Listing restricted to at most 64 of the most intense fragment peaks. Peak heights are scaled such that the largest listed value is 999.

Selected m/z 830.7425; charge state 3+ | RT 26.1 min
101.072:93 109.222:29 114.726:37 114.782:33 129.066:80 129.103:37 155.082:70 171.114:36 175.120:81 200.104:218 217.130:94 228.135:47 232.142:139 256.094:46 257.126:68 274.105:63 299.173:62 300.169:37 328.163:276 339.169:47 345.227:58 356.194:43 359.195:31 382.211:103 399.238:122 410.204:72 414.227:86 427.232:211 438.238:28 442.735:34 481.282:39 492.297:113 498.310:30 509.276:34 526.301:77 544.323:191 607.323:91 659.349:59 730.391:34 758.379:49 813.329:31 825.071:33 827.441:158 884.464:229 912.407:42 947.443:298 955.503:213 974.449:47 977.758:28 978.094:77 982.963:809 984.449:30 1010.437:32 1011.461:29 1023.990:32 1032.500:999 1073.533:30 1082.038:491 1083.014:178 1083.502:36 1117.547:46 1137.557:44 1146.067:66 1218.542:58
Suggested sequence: QQAFYGEENTLEVPGNDGRPIR
How sure: 0.60
Alternatives: n/a
Observed mass: 2489.206 Da
Identified fragments: 101.072 -> a1; 175.120 -> y1; 257.126 -> b2; 300.169 -> a3; 328.163 -> b3; 414.227 -> y7²⁺; 442.735 -> y8²⁺; 825.071 -> precursor-NH3³⁺; 827.441 -> y7; 884.464 -> y8; 1073.533 -> y19-NH3²⁺; 1082.038 -> y19²⁺; 1117.547 -> y20²⁺

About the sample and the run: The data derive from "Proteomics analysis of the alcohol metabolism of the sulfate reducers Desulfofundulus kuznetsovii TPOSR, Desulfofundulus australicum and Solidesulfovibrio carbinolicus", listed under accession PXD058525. Recorded for this sample: material: cells; genotype: wild type; treatment: electron donor: methanol; dose: 20 mM; medium: sulfate basal medium with cobalt and vitamin B12; time: mid-exponential phase. Protease for the digest: trypsin. MS2 spectra: HCD, acquired on Orbitrap Exploris 480.